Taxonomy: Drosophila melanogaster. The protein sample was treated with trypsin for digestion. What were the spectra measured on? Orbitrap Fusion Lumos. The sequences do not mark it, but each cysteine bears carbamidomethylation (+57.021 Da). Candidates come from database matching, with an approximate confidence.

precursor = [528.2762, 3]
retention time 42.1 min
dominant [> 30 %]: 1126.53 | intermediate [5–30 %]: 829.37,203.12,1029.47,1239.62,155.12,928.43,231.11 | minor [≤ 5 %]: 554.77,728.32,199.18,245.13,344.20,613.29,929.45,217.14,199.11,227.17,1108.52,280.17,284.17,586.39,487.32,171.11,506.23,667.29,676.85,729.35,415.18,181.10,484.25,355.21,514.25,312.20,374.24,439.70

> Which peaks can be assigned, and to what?
171.11 is int PT-CO; 181.10 is int PT-H2O; 199.11 is int PT; 199.18 is int IL-CO; 203.12 is a2; 217.14 is int MI-CO; 227.17 is int IL; 231.11 is b2; 245.13 is int MI; 284.17 is y2; 344.20 is b3; 355.21 is y3; 415.18 is y7++; 484.25 is y4; 506.23 is y9-H2O++; 554.77 is y10-H2O++; 613.29 is y5; 676.85 is y12++; 728.32 is y6; 829.37 is y7; 928.43 is y8; 1029.47 is y9; 1108.52 is y10-H2O; 1126.53 is y10; 1239.62 is y11

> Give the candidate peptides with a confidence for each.
VMILPTVTDEEAHK - confident, 99%